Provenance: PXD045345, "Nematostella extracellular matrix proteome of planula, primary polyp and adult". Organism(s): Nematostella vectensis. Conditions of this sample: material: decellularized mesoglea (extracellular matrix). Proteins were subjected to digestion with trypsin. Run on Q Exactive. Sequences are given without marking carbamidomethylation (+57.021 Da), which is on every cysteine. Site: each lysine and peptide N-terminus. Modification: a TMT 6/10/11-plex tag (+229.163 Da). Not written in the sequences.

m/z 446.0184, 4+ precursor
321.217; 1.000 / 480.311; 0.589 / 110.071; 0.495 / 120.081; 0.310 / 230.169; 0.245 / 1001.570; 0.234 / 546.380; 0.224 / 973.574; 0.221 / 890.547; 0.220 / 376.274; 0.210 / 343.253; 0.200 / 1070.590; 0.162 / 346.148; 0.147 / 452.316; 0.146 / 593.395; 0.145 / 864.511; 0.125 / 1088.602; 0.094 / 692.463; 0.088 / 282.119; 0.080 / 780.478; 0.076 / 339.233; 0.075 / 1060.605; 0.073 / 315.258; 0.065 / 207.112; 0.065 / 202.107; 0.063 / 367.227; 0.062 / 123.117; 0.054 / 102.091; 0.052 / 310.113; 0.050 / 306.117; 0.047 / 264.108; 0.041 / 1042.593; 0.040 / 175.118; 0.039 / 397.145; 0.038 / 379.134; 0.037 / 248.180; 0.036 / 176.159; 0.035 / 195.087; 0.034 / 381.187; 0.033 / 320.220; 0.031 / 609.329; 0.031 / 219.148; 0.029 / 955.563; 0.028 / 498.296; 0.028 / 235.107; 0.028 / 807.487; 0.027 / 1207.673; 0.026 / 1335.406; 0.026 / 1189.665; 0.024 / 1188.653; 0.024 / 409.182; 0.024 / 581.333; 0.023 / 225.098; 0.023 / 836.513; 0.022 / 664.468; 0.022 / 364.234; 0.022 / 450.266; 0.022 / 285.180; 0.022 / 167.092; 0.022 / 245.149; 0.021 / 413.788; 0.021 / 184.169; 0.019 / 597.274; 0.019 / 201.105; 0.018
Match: IHIVN(deam)GHSFVAK
Match confidence: 99%
Not ruled out: n/a
Modified residues: deamidation on N5
Elemental formula: C77[13C]8H135N19[15N]2O20
Precursor error: +2.4 ppm
Explained intensity: 65%
Protein: Protein kinase C (NEMVEDRAFT_v1g202173, A7RU22)
Protein's organism: Nematostella vectensis
Neutral mass: 1780.044 Da
Order taken from the database: V10-A11
Labelled peaks: 110.071 imm. H, 120.081 imm. F, 167.092 internal GH-CO, 195.087 internal GH, 207.112 internal SF-CO, 225.098 internal HS, 230.169 intact tag, 235.107 internal SF, 264.108 internal GHS-H2O, 282.119 internal GHS, 310.113 internal N(deam)GH, 315.258 a1, 343.253 b1, 376.274 y1, 397.145 internal N(deam)GHS, 409.182 internal VN(deam)GH, 450.266 y6-H2O 2+, 452.316 a2, 480.311 b2, 546.380 y3, 593.395 b3, 609.329 b9-H2O 2+, 664.468 a4, 692.463 b4, 780.478 y5, 807.487 b5, 836.513 a6, 864.511 b6, 973.574 a7, 1001.570 b7, 1060.605 a8, 1070.590 b8-H2O, 1088.602 b8, 1188.653 y9, 1189.665 y9 13C